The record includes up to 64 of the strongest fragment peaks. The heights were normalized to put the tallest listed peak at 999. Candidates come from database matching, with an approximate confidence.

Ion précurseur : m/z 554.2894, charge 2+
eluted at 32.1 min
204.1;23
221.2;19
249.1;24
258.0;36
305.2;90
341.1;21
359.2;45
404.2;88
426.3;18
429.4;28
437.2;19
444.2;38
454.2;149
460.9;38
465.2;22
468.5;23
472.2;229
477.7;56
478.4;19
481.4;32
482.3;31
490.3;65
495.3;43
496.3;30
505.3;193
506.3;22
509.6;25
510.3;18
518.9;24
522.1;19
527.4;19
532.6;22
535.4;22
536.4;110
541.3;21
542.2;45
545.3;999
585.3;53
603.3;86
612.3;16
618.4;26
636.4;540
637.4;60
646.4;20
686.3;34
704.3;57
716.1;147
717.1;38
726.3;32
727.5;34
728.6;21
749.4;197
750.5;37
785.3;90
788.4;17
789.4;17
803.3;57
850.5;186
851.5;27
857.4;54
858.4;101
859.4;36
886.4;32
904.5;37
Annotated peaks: 204.1 -> y2 +GK; 305.2 -> y3 +T; 404.2 -> y4 +V; 505.3 -> y5 +T; 636.4 -> y6 +M; 749.4 -> y7 +L; 850.5 -> y8 +T; 490.3 -> y9^2+ +E; 258.0 -> b3 +AGE; 359.2 -> b4 +T; 472.2 -> b5 +L; 603.3 -> b6 +M; 704.3 -> b7 +T; 803.3 -> b8 +V; 904.5 -> b9 +T; 618.4 -> y6-18; 341.1 -> b4-18; 454.2 -> b5-18; 585.3 -> b6-18; 686.3 -> b7-18; 785.3 -> b8-18; 886.4 -> b9-18; 444.2 -> a5; 545.3 -> parent-18^2+; 506.3 -> y5 isotope; 637.4 -> y6 isotope; 750.5 -> y7 isotope; 851.5 -> y8 isotope
Best hit: AGETLMTVTGK (prob. 99%)
Calculated monoisotopic mass: 1106.5642 Da
Intensity explained: 74%
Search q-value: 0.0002
Residues whose order the peaks leave open: A1-G2, G10-K11

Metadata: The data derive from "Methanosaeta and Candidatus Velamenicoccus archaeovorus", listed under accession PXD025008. The sample: run type: fraction series; organism: Methanosaeta and Candidatus Velamenicoccus archaeovorus (enrichment culture); material: cells; medium: methanogenic medium with limonene as carbon source; extract: 10 000 S pellet (10kS cells); fraction: gel slice 02. Digestion enzyme: trypsin. Spectra were acquired by CID fragmentation; the instrument was LTQ Orbitrap Velos. Low-resolution MS/MS; allow 0.5 m/z on fragment masses.